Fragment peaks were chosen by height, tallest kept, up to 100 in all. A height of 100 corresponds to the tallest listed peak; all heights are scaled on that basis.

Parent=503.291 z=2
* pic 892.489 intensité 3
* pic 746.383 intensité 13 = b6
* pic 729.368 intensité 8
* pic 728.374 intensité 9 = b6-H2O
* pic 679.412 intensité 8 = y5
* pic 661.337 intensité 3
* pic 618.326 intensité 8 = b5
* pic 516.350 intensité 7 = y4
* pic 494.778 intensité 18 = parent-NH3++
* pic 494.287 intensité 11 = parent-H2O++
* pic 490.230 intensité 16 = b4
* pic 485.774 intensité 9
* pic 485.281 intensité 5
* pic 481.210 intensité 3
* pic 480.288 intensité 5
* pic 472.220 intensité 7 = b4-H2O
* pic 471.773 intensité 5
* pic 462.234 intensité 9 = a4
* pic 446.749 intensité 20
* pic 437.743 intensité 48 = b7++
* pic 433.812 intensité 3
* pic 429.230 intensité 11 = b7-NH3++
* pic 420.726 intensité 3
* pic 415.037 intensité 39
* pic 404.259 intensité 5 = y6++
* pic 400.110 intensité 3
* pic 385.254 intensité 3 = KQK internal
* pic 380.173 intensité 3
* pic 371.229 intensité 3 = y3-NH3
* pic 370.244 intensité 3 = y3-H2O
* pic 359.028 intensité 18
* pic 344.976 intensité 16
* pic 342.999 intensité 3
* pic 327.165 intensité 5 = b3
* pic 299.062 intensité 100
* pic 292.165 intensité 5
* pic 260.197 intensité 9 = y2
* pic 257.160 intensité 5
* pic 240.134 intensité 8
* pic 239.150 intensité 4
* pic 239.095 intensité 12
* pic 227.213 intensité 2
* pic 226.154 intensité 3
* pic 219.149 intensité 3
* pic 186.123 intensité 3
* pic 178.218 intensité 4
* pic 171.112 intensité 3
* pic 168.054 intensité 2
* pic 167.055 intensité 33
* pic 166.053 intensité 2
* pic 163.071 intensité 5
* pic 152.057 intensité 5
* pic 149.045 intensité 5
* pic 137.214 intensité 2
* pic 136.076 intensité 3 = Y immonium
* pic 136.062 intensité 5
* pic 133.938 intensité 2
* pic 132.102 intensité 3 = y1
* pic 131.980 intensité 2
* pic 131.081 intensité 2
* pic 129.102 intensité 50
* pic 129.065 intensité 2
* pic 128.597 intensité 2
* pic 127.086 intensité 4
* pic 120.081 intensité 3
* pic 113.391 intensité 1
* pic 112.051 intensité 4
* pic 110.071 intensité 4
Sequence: (pyro)-QSKYKQKL
ID confidence: 99%
Mods: cyclisation to pyroglutamate on the N-terminus
Formula: C46H76N12O13
Intensity explained: 31%
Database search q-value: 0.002
Source protein: Epithelial-stromal interaction protein 1 (EPSTI1, Q96J88)
Neutral mass: 1004.567 Da

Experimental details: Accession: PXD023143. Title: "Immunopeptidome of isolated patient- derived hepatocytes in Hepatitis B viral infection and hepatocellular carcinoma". Biological source: Homo sapiens. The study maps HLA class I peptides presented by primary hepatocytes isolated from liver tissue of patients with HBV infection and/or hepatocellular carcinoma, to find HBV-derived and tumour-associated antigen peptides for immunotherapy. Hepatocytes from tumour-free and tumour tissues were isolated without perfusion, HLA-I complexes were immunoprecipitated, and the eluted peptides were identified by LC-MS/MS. Conditions of this sample: extract: HLA-I bound peptides (immunoprecipitation). Was there a digestion step? No, the peptides were measured without protease treatment. Instrument: Orbitrap Fusion Lumos; fragmentation: HCD.